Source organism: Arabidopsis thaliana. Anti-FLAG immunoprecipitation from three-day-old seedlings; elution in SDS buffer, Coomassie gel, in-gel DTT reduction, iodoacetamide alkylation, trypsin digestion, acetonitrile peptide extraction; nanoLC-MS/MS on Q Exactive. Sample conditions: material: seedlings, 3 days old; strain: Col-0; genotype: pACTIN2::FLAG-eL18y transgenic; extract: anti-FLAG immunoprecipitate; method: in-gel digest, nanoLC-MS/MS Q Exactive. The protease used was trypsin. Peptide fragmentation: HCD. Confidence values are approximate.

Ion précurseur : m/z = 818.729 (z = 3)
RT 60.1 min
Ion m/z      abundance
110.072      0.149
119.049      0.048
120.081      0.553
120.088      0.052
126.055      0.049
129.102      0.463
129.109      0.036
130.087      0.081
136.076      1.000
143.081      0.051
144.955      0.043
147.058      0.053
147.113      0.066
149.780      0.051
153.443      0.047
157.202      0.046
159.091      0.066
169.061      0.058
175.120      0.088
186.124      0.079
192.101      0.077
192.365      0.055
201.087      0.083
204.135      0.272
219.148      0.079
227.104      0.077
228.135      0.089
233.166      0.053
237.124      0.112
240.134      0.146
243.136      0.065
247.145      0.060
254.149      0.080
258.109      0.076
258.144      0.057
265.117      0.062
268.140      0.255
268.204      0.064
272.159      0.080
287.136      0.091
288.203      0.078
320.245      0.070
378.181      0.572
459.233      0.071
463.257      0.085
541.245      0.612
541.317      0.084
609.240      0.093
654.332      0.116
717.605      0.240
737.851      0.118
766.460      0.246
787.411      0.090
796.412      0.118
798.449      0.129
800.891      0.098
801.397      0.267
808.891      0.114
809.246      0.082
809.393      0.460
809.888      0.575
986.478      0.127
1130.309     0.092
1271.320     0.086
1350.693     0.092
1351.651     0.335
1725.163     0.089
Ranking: {"QKELFVAAEGMYTGQFLYC(pam)GK": "40%"}
Matched peaks: [(120.08, "b2-H2O++"), (129.10, "y1-H2O"), (130.09, "y1-NH3"), (136.08, "imm Y"), (147.11, "y1"), (186.12, "y2-H2O"), (204.14, "y2"), (240.13, "b2-NH3"), (258.11, "internal-AEG"), (287.14, "internal-TGQ"), (378.18, "y3"), (541.25, "y4"), (654.33, "y5"), (798.45, "b7-H2O"), (801.40, "y6"), (986.48, "y8")]